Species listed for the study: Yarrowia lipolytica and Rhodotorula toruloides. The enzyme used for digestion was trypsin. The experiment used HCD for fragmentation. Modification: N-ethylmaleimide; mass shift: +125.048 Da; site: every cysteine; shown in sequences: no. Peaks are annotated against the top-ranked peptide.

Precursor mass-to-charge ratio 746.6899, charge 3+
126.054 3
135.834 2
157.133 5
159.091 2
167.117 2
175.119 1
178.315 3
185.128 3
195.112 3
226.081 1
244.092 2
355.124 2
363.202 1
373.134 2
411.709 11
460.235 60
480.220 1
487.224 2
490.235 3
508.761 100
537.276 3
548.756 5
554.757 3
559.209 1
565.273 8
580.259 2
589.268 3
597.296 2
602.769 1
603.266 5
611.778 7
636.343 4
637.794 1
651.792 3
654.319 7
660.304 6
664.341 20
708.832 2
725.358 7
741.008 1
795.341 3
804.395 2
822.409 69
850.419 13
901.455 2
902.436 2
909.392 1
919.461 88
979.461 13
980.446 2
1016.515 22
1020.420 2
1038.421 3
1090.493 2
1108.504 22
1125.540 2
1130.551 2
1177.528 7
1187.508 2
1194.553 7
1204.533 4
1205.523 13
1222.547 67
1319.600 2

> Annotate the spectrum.
175.12  y1
597.30  y5
654.32  y6
725.36  y7
822.41  y8
411.71  y8²⁺
919.46  y9
460.24  y9²⁺
1016.52  y10
508.76  y10²⁺
1130.55  y11
185.13  b2
565.27  b5
664.34  b6
850.42  b7
979.46  b8
490.24  b8²⁺
1108.50  b9
554.76  b9²⁺
1222.55  b10
611.78  b10²⁺
1319.60  b11
660.30  b11²⁺
708.83  b12²⁺
804.40  y8-H2O
901.46  y9-H2O
902.44  y9-NH3
167.12  b2-H2O
1090.49  b9-H2O
1204.53  b10-H2O
1205.52  b10-NH3
602.77  b10-H2O²⁺
603.27  b10-NH3²⁺
651.79  b11-NH3²⁺
157.13  a2
537.28  a5
636.34  a6
1194.55  a10
741.01  prec-NH3³⁺
195.11  internal PP
226.08  internal EN-H2O
244.09  internal EN
355.12  internal EEN-H2O
363.20  internal PPPA
373.13  internal EEN
480.22  internal ENHV
159.09  immonium W

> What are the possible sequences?
ALENHVWEENPPPAGSATYR
Probability correct: 0.99

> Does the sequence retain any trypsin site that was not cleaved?
No.

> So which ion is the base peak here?
The identity of the m/z 508.761 peak is y10²⁺: the last 10 residues (PPPAGSATYR), charge 2+.